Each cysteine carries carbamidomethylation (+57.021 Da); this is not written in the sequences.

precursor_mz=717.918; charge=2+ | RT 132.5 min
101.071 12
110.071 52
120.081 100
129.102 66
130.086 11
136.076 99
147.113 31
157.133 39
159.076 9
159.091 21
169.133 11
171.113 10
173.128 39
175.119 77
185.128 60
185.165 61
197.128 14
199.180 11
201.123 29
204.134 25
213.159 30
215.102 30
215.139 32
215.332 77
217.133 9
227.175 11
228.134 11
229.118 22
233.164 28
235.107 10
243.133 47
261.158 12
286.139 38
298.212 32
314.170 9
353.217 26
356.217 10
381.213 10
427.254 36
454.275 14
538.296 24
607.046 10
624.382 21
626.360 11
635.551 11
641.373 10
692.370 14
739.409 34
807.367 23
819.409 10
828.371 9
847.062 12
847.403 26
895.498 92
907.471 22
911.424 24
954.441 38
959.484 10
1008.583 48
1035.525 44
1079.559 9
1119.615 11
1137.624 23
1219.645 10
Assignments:
* 147.113 = y1
* 204.134 = y2
* 454.275 = y4
* 624.382 = y6
* 739.409 = y7
* 895.498 = y9
* 1008.583 = y10
* 1137.624 = y11
* 185.128 = b2
* 298.212 = b3
* 427.254 = b4
* 129.102 = y1-18
* 130.086 = y1-17
* 1119.615 = y11-18
* 157.133 = a2
* 286.139 = internal-DGL
* 314.170 = internal-AIE
* 356.217 = internal-IEL
* 110.071 = imm(H)
Peptide call: LAIELGVDGLHIGK (confidence 99%)
Modified residues: none
Formula: C65H111N17O19
Calculated mass: 1433.8242 Da
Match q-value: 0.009
Observed mass: 1433.821 Da
Stretches of unproven order: L1-A2, G6-V7, G9-L10, H11-I12

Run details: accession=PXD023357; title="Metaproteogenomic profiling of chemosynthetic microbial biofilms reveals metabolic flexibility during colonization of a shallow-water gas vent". Metaproteogenomic study of filamentous chemosynthetic microbial biofilms at a shallow-water CO2/H2S gas vent, comparing a young biofilm (grown 4 days on glass slides) with an established filament community on rocks. One sample of each stage was analysed by label-free metaproteomics, with metagenomes used for protein identification. Sample conditions: organism: microbial mat metagenome (Epsilon- and Gammaproteobacteria); material: filamentous microbial biofilm; setting: shallow-water marine gas vent, about 3 m depth; extract: total protein, Laemmli buffer and urea, in-gel trypsin digest; method: label-free nanoLC-MS/MS, C18, Q Exactive HF, data-dependent acquisition. Peptides were produced with trypsin as the protease.